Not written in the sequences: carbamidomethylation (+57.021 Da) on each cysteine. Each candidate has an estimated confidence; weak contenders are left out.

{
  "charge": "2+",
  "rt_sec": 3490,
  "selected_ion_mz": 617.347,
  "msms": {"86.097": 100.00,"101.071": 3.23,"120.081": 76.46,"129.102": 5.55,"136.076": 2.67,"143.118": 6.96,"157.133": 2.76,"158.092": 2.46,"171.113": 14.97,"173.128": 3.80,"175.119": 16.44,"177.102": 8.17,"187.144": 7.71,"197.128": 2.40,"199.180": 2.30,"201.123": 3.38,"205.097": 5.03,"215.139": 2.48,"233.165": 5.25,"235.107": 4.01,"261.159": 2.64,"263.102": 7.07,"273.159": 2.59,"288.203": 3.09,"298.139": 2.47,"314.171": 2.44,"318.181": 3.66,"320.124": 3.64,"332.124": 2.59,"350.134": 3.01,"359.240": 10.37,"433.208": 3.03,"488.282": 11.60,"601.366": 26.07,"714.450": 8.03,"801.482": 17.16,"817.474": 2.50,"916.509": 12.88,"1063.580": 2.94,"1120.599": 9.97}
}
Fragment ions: 86.097 imm. L/I | 120.081 imm. F | 143.118 a2 | 158.092 y1-NH3 | 171.113 b2 | 173.128 int(SI-CO) | 175.119 y1 | 177.102 int(GF-CO) | 201.123 int(SI) | 205.097 int(GF) | 235.107 int(FD-CO) | 263.102 int(FD) | 288.203 y2 | 314.171 int(LEA) | 318.181 b3 | 320.124 int(GFD) | 332.124 int(FDS-H2O) | 350.134 int(FDS) | 359.240 y3 | 433.208 b4 | 488.282 y4 | 601.366 y5 | 714.450 y6 | 801.482 y7 | 916.509 y8 | 1063.580 y9 | 1120.599 y10
Candidates, best first:
1) IGFDSILEAIR [99%]
Intensity explained: 89%
Source protein: Uncharacterized protein (VSAL_I1593, B6ELW0)
Protein positions: 93-103
Measured neutral mass: 1232.679 Da

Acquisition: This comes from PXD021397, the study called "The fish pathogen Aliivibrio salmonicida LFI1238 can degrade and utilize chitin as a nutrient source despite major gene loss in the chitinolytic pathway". This one is from Aliivibrio salmonicida LFI1238. Conditions of this sample: strain: LFI1238; medium: minimal medium with 1% beta-chitin as sole carbon source; time: mid-exponential phase. Digestion of the proteins employed trypsin. Data were collected with HCD fragmentation on Q Exactive.